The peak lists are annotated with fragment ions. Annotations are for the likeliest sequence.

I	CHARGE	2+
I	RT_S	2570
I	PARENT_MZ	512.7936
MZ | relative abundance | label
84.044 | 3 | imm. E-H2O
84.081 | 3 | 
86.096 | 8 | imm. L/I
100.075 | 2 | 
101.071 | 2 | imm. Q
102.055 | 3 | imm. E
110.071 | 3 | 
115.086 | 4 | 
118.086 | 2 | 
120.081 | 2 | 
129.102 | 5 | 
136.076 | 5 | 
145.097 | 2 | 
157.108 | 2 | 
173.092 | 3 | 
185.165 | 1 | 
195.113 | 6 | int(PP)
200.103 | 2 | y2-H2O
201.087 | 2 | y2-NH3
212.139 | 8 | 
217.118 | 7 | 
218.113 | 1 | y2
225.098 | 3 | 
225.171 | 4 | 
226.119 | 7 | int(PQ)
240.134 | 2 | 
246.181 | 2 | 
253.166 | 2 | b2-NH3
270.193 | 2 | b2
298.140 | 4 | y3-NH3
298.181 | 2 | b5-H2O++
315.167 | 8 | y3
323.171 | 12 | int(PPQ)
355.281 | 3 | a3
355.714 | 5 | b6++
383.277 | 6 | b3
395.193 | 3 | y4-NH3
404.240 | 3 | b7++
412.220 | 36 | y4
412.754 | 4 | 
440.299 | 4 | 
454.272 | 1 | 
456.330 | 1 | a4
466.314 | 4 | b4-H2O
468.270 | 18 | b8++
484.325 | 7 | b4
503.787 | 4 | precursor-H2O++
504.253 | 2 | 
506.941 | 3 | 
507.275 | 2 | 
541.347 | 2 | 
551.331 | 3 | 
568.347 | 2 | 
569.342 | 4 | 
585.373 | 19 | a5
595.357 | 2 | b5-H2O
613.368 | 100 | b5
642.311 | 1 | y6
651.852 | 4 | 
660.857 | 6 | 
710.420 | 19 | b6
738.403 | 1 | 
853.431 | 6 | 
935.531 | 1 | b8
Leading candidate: RLITEPPQA
Confidence: 99%
Other contenders: none close
PTMs: none
Formula: C45H77N13O14
Monoisotopic mass: 1023.5713 Da
Precursor error: +1.3 ppm
Intensity explained: 74%
Protein match: Hamartin (TSC1, Q92574)
Organism: Homo sapiens
Residues the ladder does not order: R1-L2

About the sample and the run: Material from Homo sapiens was analysed. Sample details: run type: fraction series; strain: SK-N-MC expressing HLA-A*02:01; material: cells; health: Ewing sarcoma; treatment: interferon gamma; dose: 100 IU/mL; time: 24 h; extract: HLA class I peptides (bb7.2 immunoprecipitation); fraction: 4. Which protease was used? None; the peptides were measured undigested. Fragmentation was carried out by HCD, with Orbitrap Fusion as the instrument.